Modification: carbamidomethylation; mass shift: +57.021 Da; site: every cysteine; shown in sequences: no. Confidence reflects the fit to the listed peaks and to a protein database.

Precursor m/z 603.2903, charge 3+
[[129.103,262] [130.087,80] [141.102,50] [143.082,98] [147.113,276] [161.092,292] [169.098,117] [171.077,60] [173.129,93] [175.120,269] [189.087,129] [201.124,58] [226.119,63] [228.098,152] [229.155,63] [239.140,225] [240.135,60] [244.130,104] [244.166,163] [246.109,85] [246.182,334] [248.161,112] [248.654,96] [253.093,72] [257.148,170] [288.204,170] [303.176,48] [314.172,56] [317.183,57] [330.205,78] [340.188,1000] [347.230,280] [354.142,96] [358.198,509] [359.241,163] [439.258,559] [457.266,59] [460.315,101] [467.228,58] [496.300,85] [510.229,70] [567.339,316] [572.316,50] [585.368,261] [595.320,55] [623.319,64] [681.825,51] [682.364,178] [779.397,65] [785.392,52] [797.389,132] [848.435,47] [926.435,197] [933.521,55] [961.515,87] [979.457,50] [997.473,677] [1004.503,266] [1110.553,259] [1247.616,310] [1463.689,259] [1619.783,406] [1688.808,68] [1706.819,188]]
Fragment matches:
- y1, 175.120
- y2, 288.204
- y3, 359.241
- y4, 496.300
- y4(2+), 248.654
- y5, 567.339
- y6, 682.364
- y7, 797.389
- y8, 926.435
- y9, 997.473
- y10, 1110.553
- y11, 1247.616
- y12(2+), 681.825
- y13, 1463.689
- y15, 1619.783
- y16, 1706.819
- b2, 189.087
- b3, 246.109
- y9-H2O, 979.457
- y16-H2O, 1688.808
- b2-H2O, 171.077
- b3-H2O, 228.098
- a2, 161.092
- internal VT-CO, 173.129
- internal VT, 201.124
- internal SGV-H2O, 226.119
- internal SGV, 244.130
- internal DH, 253.093
- internal LAE, 314.172
- internal TDH, 354.142
- internal TDHL, 467.228
ID: TSGVTDHLAEDDAHALR (0.99)
Mods: none
Theoretical neutral mass: 1806.8497 Da
Mass error: -0.3 ppm
Intensity explained: 47%
Residues whose order the peaks leave open: none

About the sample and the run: Taxonomy: Streptomyces rimosus subsp. rimosus. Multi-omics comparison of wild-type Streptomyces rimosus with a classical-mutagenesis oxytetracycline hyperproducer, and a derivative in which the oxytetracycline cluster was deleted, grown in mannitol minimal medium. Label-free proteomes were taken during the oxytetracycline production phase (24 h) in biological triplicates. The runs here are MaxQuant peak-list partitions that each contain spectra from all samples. Sample details: material: cells. Protein cleavage by trypsin. Instrument = Q Exactive HF. These are deconvoluted peaks, so an ion of higher charge, the precursor included, can appear at its 1+ m/z.